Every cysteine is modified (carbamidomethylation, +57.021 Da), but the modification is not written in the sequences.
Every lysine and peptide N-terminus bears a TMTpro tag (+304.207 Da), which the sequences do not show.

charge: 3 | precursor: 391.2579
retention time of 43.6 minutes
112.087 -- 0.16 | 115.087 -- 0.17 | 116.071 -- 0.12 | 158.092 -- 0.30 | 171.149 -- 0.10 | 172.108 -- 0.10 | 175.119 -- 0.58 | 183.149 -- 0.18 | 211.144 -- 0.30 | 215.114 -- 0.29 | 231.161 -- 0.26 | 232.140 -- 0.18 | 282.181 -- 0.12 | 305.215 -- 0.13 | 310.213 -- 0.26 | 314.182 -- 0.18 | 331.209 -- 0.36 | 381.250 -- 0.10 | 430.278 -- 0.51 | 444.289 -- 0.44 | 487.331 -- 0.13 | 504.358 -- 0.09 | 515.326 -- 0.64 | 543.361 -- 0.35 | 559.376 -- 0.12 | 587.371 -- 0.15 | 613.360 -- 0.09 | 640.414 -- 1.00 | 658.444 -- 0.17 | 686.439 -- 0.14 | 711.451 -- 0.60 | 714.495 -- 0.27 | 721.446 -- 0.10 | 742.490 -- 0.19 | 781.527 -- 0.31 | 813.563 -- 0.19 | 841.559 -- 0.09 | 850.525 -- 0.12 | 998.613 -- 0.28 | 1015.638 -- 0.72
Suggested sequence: RAPLVVGR (secure)
Modified residues: only the fixed ones; Molecular formula: C46[13C]7H95N15[15N]2O12; Calculated mass: 1170.7522 Da; Precursor error: -0.3 ppm; Explained intensity: 69%; Protein: Glycosaminoglycan xylosylkinase (Fam20b, Q8VCS3); Protein positions: 161-168; Measured neutral mass: 1170.752 Da
Explained peaks:
imm(R-NH3)	112.09
y_1-NH3	158.09
y_1	175.12
PL-CO internal	183.15
PL internal	211.14
y_2-NH3	215.11
b_1(2+)	231.16
y_2	232.14
APL internal	282.18
tag ion	305.22
PLV internal	310.21
y_3-NH3	314.18
y_3	331.21
APLV internal	381.25
y_4	430.28
a_2	504.36
b_2-NH3	515.33
y_5	543.36
y_6	640.41
y_7	711.45
a_4	714.50
b_4	742.49
a_5	813.56
b_5	841.56

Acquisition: The origin of the sample is Mus musculus. The sample: material: chondrocytes; extract: total protein (unenriched); fraction: 08. Proteins were subjected to digestion with trypsin. What were the spectra measured on? Orbitrap Fusion Lumos.